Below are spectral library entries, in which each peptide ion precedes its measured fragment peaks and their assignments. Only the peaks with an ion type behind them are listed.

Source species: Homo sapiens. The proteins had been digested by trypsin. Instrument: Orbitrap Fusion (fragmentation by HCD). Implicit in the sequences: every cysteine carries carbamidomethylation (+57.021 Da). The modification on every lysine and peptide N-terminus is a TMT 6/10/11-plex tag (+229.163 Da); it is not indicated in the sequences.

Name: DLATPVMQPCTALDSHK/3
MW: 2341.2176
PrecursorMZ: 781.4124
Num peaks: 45
133.042 4 imm(C(cam))
169.133 12 internal PV-CO
197.127 11 internal PV
230.095 11 internal PC-CO
230.169 28 intact tag
257.170 7 y2++
258.090 17 internal PC
260.105 9 internal MQ
300.687 7 y3++
328.168 4 internal PVM
341.126 7 internal PCT-H2O
345.195 14 b1+
358.201 4 y4++
359.137 10 internal PCT
376.274 40 y1+
414.742 3 y5++
430.173 5 internal PCTA
430.281 6 a2+
450.260 3 y6++
456.228 5 internal PVMQ
458.280 16 b2+
500.783 3 y7++
513.333 25 y2+
529.316 36 b3+
580.799 5 y8++
600.365 50 y3+
612.353 35 b4-H2O+
629.327 12 y9++
630.364 100 b4+
658.283 5 internal PCTALD
697.378 3 y4-H2O+
709.410 6 b5-H2O+
715.391 31 y4+
727.423 5 b5+
798.490 15 a6+
826.485 76 b6+
828.478 27 y5+
899.513 16 y6+
957.525 26 b7+
1000.559 14 y7+
1057.583 4 a8+
1085.587 19 b8+
1160.582 8 y8+
1257.641 34 y9+
1368.670 3 y10-NH3+
Certainty: near certain

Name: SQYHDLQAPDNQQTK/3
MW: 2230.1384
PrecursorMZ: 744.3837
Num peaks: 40
136.075 3 imm(Y)
185.092 2 internal PD-CO
213.086 7 internal PD
230.169 19 intact tag
253.092 6 internal HD
317.201 2 b1+
327.128 5 internal PDN
373.193 15 b4++
376.275 17 y1+
416.153 2 internal YHD
421.703 2 b5-H2O++
430.707 100 b5++
445.259 12 b2+
455.188 4 internal PDNQ
477.321 23 y2+
487.248 20 b6++
521.773 2 y7-NH3++
530.283 3 y7++
542.273 3 b7-H2O++
551.278 16 b7++
578.288 3 b8-NH3++
580.329 10 a3+
586.796 4 b8++
588.352 5 y3-NH3+
605.379 15 y3+
608.322 26 b3+
716.414 6 y4-NH3+
733.440 4 y4+
830.454 3 y5-NH3+
847.487 8 y5+
860.407 21 b5+
945.483 4 y6-NH3+
962.509 4 y6+
973.487 12 b6+
1041.546 2 y7-H2O+
1042.540 7 y7-NH3+
1059.560 18 y7+
1101.548 12 b7+
1130.596 4 y8+
1172.589 4 b8+
Certainty: near certain

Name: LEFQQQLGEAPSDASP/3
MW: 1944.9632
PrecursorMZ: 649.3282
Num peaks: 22
120.081 57 imm(F)
185.092 22 y2-H2O+
203.102 37 y2+
230.170 100 intact tag
240.097 28 internal GEA-H2O
258.107 14 internal GEA
274.104 9 internal SDA
282.109 19 internal PSD-H2O
300.118 54 internal PSD
343.254 18 b1+
371.155 32 y4-H2O+
458.188 19 y5-H2O+
472.297 79 b2+
591.372 12 a3+
619.365 68 b3+
719.434 11 a4+
747.423 75 b4+
875.480 42 b5+
975.549 11 a6+
1003.542 34 b6+
1116.621 9 b7+
1302.686 15 b9+
Certainty: near certain

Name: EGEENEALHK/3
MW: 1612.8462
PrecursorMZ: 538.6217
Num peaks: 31
187.071 4 internal GE
226.082 9 internal EN-H2O
230.169 66 intact tag
244.093 9 internal EN
251.151 6 internal LH
257.171 94 y2++
313.714 10 y3++
331.215 3 a1+
349.229 3 y4++
359.211 12 b1+
376.275 100 y1+
404.749 3 y5-H2O++
416.232 11 b2+
495.318 5 y2-H2O+
513.334 92 y2+
517.285 6 a3+
545.274 35 b3+
626.417 27 y3+
646.322 10 a4+
656.308 5 b4-H2O+
674.317 48 b4+
697.452 10 y4+
760.365 7 a5+
770.355 4 b5-H2O+
788.360 61 b5+
889.409 23 a6+
917.400 52 b6+
960.444 8 a7+
971.410 5 b7-NH3+
988.438 36 b7+
1101.521 10 b8+
Certainty: near certain

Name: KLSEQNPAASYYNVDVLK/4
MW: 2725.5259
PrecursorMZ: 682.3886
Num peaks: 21
136.075 98 imm(Y)
169.096 8 internal PA
186.123 7 internal NV-CO
214.119 6 internal NV
215.103 6 internal VD
230.170 43 intact tag
278.113 8 internal YN
376.274 72 y1+
489.358 53 y2+
522.824 12 b5++
579.845 100 b6++
588.428 22 y3+
628.373 8 b7++
655.379 6 b8-NH3++
663.890 40 b8++
699.412 34 b9++
703.454 37 y4+
733.918 49 b10-H2O++
742.926 25 b10++
815.450 12 b11-H2O++
1158.685 13 b6+
Certainty: near certain